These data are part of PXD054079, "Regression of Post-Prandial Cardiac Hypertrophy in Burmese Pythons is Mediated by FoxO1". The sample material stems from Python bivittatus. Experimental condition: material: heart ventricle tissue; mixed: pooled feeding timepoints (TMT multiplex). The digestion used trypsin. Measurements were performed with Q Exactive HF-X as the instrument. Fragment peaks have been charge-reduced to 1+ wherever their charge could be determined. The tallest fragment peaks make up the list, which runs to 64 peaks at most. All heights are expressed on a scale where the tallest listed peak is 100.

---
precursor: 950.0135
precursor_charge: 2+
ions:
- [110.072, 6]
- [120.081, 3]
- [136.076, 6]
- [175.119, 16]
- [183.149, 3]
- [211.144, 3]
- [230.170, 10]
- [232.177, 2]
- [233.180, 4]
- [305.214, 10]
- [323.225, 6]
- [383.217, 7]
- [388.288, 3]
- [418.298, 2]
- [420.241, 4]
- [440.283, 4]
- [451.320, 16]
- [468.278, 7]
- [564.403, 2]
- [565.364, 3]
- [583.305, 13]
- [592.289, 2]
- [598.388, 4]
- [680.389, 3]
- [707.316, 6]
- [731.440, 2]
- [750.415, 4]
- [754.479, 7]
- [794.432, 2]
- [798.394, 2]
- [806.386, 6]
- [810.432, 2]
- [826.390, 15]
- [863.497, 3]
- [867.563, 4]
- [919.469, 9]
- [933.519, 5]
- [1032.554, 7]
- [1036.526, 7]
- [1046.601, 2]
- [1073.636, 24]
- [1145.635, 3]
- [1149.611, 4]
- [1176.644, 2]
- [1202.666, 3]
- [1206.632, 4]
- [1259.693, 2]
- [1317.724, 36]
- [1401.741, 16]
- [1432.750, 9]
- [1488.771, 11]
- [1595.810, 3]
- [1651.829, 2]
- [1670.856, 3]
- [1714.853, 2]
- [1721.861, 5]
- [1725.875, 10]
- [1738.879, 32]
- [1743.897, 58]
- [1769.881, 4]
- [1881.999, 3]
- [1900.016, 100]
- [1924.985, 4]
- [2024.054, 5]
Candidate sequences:
1. [TMTpro]-YDGGQ[Deamidated]PILGYILER [almost certain]
Elemental formula: C81[13C]7H136N18[15N]2O26
Intensity explained: 21%
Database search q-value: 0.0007
Observed mass: 1898.012 Da
Stretches of unproven order: G4-Q5, P6-I7, Y10-E13
Assigned peaks:
1073.636 y9
175.119 y1
826.390 b5
583.305 b2
305.214 intact tag
468.278 b1
1036.526 b7
136.076 immonium Y
750.415 y6
1206.632 b9
440.283 a1
1149.611 b8
863.497 y7
1259.693 y11
798.394 a5